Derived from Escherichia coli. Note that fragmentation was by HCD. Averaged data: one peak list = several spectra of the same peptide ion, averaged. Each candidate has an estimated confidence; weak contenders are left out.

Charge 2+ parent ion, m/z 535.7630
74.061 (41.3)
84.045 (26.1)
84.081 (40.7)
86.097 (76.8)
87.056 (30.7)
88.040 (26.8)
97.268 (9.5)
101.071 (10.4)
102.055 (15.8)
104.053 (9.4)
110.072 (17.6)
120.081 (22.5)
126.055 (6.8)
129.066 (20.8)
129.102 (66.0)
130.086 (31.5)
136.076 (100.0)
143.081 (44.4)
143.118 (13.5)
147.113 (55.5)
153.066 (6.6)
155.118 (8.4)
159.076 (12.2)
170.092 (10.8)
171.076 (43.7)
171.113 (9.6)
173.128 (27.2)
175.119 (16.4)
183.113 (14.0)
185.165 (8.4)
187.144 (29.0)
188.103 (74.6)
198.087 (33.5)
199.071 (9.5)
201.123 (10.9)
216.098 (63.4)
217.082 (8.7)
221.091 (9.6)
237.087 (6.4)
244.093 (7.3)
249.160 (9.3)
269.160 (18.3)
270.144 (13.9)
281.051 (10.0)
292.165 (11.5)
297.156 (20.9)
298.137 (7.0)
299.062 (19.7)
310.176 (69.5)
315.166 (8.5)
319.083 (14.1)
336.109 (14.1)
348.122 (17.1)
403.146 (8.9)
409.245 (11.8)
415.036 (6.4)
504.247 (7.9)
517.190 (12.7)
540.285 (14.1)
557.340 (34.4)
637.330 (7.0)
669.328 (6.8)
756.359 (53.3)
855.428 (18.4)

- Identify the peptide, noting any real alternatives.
  NTVSQ(+0.98)MVYK
Match probability: 99%

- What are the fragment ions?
  74.061 [imm(T)] | 84.081 [imm(K-17)] | 87.056 [a1] | 104.053 [imm(M)] | 129.102 [y1-18] | 130.086 [y1-17] | 136.076 [imm(Y)] | 147.113 [y1] | 173.128 [int. TV-28] | 183.113 [int. TV-18] | 188.103 [a2] | 198.087 [b2-18] | 199.071 [b2-17] | 201.123 [int. TV] | 216.098 [b2] | 217.082 [int. SQ(+0.98)] | 292.165 [y2-18] | 297.156 [b3-18] | 298.137 [b3-17] | 310.176 [y2] | 315.166 [b3] | 348.122 [int. SQ(+0.98)M] | 409.245 [y3] | 540.285 [y4] | 669.328 [y5] | 756.359 [y6] | 855.428 [y7]

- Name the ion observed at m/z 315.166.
  m/z 315.166 corresponds to b3, i.e. the first 3 residues (NTV), charge 1+.

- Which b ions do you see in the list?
  b2 and b3.